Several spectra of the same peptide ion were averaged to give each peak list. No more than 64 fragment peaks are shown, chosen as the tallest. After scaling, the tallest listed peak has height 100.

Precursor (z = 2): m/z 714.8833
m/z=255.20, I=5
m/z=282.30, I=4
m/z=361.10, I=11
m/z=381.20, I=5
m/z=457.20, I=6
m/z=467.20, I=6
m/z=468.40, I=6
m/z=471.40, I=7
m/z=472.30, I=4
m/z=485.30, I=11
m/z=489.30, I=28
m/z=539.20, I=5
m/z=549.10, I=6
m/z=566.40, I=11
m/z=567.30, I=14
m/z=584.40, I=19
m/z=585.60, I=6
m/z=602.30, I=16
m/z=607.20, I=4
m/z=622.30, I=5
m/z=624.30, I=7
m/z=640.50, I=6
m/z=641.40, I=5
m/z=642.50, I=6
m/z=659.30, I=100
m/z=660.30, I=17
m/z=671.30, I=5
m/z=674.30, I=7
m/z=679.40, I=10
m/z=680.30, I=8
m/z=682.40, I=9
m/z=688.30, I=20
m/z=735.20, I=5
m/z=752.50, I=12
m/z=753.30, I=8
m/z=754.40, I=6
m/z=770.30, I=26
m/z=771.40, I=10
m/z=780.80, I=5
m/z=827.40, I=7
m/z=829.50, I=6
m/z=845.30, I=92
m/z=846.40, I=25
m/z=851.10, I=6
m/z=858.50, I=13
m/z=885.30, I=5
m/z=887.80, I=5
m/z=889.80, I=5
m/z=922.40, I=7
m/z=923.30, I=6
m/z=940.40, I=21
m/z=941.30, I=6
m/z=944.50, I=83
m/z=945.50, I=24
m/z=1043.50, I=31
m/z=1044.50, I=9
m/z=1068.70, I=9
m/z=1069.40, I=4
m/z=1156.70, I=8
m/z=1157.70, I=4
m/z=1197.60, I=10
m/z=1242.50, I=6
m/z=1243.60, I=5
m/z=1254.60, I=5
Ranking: {"GQSLVVWGIQEGR": "99%"}
Modifications: none
Chemical formula: C63H101N19O19
Theoretical neutral mass: 1427.7521 Da
Share of listed intensity explained: 75%
Protein's organism: Schizosaccharomyces pombe
Peak identities:
ion	m/z
b3-18	255.20
y3	361.10
a5	457.20
b5-18	467.20
b5-17	468.40
b5	485.30
y4	489.30
b6-18	566.40
b6-17	567.30
b6	584.40
b6 iso1	585.60
y5	602.30
y11(2+)	622.30
y6	659.30
y6 iso1	660.30
b7-18	752.50
b7	770.30
b7 iso1	771.40
y7	845.30
y7 iso1	846.40
b9-18	922.40
b9	940.40
b9 iso1	941.30
y8	944.50
y8 iso1	945.50
y9	1043.50
y9 iso1	1044.50
b10	1068.70
y10	1156.70
y10 iso1	1157.70
b11	1197.60
b12	1254.60

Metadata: Sample organism: Schizosaccharomyces pombe. For these spectra the fragmentation method was CID. MS2 resolution: low (0.5 m/z tolerance).